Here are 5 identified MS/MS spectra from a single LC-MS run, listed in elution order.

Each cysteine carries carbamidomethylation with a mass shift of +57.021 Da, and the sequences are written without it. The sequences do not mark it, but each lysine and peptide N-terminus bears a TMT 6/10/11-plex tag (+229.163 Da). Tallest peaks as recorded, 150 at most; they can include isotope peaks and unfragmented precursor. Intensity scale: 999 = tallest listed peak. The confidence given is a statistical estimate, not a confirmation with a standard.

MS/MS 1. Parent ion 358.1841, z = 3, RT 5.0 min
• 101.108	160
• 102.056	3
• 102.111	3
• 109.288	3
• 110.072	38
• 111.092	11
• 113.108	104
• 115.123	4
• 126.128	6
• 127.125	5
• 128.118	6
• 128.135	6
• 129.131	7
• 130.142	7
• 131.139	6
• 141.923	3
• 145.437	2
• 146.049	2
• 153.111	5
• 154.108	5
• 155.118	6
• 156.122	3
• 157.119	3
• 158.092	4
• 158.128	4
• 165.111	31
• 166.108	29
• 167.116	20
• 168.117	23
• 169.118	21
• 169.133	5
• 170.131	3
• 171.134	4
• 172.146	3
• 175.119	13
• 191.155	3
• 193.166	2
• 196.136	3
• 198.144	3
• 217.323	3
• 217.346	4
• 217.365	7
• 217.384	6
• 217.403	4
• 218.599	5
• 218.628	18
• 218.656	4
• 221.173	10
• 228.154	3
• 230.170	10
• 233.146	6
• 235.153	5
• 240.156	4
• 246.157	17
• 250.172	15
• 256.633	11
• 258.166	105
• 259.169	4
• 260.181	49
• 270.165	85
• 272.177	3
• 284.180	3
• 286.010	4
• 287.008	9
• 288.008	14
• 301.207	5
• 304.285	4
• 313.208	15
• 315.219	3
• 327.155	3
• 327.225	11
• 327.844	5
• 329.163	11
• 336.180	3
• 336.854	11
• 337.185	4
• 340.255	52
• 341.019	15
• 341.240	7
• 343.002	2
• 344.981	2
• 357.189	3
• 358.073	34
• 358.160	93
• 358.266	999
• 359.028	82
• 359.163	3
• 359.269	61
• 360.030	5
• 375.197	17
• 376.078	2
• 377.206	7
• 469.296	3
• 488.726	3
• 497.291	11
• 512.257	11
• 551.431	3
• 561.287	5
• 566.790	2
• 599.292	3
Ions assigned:
110.072: H immonium
246.157: y(2)
375.197: y(3)
175.119: y(1)
512.257: y(4)
336.854: parent-64(3+)
497.291: b(3)-64
256.633: y(4)(2+)
230.170: whole tag
130.142: tag reporter
377.206: b(1)
129.131: tag reporter
128.135: tag reporter
131.139: tag reporter
126.128: tag reporter
127.125: tag reporter
561.287: b(3)
337.185: parent-64(3+)+i
158.092: y(1)-17
599.292: y(5)
357.189: y(3)-18
102.056: E immonium
Possible identities:
1. M(ox)PSHEAR, 90%

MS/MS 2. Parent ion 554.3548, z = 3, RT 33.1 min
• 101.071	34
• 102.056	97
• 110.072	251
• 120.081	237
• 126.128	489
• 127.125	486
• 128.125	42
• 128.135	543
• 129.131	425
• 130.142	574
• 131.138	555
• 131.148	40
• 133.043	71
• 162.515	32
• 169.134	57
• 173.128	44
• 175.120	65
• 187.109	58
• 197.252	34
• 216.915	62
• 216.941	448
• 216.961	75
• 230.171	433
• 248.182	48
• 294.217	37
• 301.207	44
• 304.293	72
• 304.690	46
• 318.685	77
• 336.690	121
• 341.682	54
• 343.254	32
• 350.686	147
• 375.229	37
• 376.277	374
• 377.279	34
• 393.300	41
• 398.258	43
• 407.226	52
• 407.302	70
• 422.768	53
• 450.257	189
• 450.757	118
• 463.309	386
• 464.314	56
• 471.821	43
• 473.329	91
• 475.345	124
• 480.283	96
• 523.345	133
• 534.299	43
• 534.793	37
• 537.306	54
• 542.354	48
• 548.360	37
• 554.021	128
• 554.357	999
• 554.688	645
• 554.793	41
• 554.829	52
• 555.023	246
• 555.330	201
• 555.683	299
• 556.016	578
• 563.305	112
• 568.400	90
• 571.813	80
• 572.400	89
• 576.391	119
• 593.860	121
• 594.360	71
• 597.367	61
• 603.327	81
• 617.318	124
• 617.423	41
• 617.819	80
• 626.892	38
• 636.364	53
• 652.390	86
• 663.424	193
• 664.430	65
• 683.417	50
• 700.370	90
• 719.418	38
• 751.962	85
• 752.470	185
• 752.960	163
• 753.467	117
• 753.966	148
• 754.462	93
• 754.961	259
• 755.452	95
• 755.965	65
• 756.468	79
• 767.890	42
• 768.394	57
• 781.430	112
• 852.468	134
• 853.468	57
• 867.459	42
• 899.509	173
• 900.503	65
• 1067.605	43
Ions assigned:
554.357: parent(3+)
554.688: parent(3+)+i
130.142: tag reporter
131.138: tag reporter
128.135: tag reporter
126.128: tag reporter
127.125: tag reporter
230.171: whole tag
129.131: tag reporter
463.309: b(4)-17(2+)
376.277: y(1)
555.023: parent(3+)+2i
475.345: y(2)
593.860: b(6)(2+)
102.056: E immonium
594.360: b(6)(2+)+i
407.302: b(3)(2+)
471.821: b(4)(2+)
128.125: tag reporter
131.148: tag reporter
719.418: y(4)
294.217: b(1)(2+)
548.360: parent-18(3+)
377.279: y(1)+i
Possible identities:
1. KLLEEDVK, 95%

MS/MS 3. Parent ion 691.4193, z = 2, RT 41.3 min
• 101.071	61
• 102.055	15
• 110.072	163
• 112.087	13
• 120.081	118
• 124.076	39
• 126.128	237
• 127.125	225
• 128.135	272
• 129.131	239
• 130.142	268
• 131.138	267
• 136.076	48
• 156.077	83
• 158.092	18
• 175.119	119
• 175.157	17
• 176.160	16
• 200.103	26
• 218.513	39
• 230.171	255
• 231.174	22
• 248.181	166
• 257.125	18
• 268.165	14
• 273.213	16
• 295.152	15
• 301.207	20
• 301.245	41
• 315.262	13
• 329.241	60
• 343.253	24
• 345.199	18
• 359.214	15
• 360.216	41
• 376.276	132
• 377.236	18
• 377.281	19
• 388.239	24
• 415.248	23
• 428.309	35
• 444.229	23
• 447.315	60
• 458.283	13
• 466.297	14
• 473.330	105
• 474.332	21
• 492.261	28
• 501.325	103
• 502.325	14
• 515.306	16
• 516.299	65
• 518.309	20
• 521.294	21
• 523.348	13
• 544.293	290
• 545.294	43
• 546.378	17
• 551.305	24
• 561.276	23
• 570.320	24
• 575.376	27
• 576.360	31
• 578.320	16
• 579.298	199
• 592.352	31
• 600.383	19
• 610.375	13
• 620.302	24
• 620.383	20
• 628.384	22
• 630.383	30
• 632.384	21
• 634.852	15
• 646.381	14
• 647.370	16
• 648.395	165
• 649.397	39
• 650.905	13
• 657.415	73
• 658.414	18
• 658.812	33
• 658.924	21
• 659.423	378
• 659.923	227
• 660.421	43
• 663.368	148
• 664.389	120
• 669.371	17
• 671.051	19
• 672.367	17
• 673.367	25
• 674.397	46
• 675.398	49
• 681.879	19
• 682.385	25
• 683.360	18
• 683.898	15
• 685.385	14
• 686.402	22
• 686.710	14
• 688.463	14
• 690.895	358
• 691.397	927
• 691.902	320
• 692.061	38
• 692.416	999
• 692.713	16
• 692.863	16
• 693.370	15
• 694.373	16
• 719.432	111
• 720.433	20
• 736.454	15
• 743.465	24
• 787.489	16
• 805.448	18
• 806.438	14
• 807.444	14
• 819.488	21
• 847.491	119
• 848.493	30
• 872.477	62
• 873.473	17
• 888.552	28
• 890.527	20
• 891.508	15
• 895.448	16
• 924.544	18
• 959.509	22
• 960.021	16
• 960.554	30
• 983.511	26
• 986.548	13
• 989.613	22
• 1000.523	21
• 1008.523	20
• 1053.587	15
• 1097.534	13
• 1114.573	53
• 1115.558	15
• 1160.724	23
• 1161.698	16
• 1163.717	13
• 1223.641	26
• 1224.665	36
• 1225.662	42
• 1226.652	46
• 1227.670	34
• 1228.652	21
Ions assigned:
659.423: parent-64(2+)
128.135: tag reporter
130.142: tag reporter
131.138: tag reporter
230.171: whole tag
129.131: tag reporter
126.128: tag reporter
659.923: parent-64(2+)+i
127.125: tag reporter
376.276: y(1)
120.081: F immonium
329.241: b(1)
660.421: parent-64(2+)+2i
301.245: a(1)
428.309: b(2)
575.376: b(3)
743.465: y(5)-64
231.174: whole tag+i
890.527: y(6)-64
377.281: y(1)+i
694.373: y(4)
1053.587: y(7)
688.463: b(4)
Possible identities:
1. VVFLGNM(ox)K, 90%

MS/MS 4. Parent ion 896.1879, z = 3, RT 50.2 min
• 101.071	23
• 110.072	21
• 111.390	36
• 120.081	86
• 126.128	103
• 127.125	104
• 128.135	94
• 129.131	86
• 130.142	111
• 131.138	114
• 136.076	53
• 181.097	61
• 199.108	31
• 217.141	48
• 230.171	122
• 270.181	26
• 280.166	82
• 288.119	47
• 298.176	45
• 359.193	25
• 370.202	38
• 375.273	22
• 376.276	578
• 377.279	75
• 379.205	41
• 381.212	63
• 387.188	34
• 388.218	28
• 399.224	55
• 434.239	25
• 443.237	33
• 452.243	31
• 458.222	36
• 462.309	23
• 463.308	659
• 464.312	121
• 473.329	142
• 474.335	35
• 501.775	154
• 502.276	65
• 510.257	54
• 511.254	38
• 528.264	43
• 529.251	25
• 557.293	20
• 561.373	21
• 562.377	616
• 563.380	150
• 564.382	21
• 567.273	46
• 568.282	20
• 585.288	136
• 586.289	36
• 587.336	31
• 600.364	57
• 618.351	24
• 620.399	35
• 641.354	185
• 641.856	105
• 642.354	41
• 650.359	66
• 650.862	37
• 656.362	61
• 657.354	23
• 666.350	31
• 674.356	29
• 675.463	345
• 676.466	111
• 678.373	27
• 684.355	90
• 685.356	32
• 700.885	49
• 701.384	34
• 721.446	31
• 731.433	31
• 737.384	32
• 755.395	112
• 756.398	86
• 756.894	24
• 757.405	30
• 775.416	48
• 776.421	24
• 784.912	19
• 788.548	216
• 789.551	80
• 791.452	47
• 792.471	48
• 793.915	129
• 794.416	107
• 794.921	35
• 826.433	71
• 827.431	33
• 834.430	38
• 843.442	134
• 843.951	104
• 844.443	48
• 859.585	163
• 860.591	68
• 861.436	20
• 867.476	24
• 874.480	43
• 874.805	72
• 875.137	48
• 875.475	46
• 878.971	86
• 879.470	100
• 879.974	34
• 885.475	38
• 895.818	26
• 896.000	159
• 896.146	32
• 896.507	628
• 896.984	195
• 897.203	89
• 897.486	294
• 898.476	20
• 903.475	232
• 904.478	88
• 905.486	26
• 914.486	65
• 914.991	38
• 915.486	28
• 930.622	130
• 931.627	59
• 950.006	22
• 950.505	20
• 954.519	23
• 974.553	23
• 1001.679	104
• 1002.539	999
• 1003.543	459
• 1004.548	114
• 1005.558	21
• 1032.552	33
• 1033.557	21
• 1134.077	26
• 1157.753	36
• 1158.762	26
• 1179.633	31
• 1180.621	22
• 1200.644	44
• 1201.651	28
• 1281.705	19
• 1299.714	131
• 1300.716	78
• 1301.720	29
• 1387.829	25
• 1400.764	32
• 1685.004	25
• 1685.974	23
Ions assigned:
1002.539: b(8)
463.308: y(2)
562.377: y(3)
376.276: y(1)
1003.543: b(8)+i
675.463: y(4)
903.475: b(7)
788.548: y(5)
859.585: y(6)
563.380: y(3)+i
585.288: PTVTEG internal
1299.714: b(11)
930.622: y(7)
230.171: whole tag
464.312: y(2)+i
1004.548: b(8)+2i
131.138: tag reporter
130.142: tag reporter
676.466: y(4)+i
127.125: tag reporter
126.128: tag reporter
128.135: tag reporter
904.478: b(7)+i
129.131: tag reporter
280.166: VPT-18 internal
789.551: y(5)+i
1300.716: b(11)+i
377.279: y(1)+i
860.591: y(6)+i
181.097: PT-18 internal
656.362: b(5)-18
931.627: y(7)+i
399.224: PTVT internal
775.416: b(6)
288.119: TEG internal
875.475: a(7)
298.176: VPT internal
1200.644: b(10)
528.264: PTVTE internal
1157.753: y(10)
586.289: PTVTEG internal+i
387.188: VTEG internal
1400.764: b(12)
199.108: PT internal
587.336: b(4)
1301.720: b(11)+2i
1201.651: b(10)+i
905.486: b(7)+2i
1158.762: y(10)+i
1387.829: y(12)
1685.004: y(15)
776.421: b(6)+i
974.553: a(8)
101.071: Q immonium
1005.558: b(8)+3i
564.382: y(3)+2i
1281.705: b(11)-18
Possible identities:
1. AASQSTQVPTVTEGVAAALLVSK, 99%

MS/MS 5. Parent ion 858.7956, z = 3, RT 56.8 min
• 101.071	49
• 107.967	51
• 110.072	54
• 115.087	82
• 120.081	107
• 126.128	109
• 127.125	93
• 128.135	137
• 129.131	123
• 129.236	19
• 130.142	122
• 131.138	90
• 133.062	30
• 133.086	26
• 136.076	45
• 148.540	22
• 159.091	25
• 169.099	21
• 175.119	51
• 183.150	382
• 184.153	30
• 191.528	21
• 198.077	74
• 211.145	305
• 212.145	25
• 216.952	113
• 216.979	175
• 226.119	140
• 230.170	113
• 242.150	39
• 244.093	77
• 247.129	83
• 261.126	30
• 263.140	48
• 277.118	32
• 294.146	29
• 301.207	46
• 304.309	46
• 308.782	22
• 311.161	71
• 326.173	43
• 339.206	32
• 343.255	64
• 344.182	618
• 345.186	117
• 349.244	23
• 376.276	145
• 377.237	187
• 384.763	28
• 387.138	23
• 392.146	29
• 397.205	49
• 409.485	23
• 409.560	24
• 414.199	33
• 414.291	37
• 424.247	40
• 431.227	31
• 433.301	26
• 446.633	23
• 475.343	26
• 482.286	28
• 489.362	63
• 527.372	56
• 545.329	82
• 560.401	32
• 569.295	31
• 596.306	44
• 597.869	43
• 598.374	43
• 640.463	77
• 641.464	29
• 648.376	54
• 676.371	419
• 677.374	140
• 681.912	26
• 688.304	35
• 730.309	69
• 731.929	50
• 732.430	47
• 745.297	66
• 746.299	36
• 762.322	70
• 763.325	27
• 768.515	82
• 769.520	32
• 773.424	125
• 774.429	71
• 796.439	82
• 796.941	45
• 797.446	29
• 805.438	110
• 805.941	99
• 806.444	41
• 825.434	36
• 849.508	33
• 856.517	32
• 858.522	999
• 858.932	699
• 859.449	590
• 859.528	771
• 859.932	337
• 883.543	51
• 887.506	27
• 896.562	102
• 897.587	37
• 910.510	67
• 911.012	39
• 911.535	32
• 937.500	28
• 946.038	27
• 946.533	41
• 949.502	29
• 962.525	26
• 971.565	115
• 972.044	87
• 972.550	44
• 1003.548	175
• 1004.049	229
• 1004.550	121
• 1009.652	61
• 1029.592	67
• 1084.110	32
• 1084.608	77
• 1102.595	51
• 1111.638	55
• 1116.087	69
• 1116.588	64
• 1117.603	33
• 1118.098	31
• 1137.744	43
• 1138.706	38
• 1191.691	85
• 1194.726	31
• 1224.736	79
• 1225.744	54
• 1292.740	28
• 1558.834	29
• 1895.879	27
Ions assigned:
344.182: y(3)
1004.049: b(16)(2+)+i
1003.548: b(16)(2+)
128.135: tag reporter
129.131: tag reporter
130.142: tag reporter
1004.550: b(16)(2+)+2i
345.186: y(3)+i
230.170: whole tag
805.438: b(12)(2+)
126.128: tag reporter
805.941: b(12)(2+)+i
127.125: tag reporter
131.138: tag reporter
247.129: y(2)
768.515: b(5)
796.439: b(12)-18(2+)
1224.736: b(9)
1116.087: b(18)(2+)
910.510: b(14)(2+)
1116.588: b(18)(2+)+i
1111.638: b(8)
110.072: H immonium
1225.744: b(9)+i
883.543: b(6)
731.929: b(11)(2+)
101.071: Q immonium
397.205: PIAD internal
732.430: b(11)(2+)+i
301.207: b(1)
796.941: b(12)-18(2+)+i
326.173: y(3)-18
806.444: b(12)(2+)+2i
946.533: b(15)(2+)+i
911.012: b(14)(2+)+i
414.291: b(2)
769.520: b(5)+i
569.295: y(5)
797.446: b(12)-18(2+)+2i
937.500: b(15)-17(2+)
946.038: b(15)(2+)
Possible identities:
1. ALQLLDEVLHTM(ox)PIADPQPLD, 98%

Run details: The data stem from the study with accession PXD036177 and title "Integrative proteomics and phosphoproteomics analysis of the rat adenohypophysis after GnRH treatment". Sample organism: Rattus norvegicus. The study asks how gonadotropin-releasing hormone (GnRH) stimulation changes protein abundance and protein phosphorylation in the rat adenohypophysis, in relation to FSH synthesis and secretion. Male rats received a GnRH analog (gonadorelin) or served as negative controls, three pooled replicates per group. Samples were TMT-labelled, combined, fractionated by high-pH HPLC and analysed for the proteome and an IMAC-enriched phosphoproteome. Recorded for this sample: material: adenohypophysis; multiplexed conditions: negative control and GnRH (gonadorelin) treated. The digestion used trypsin. Recorded with HCD fragmentation (instrument: Q Exactive HF).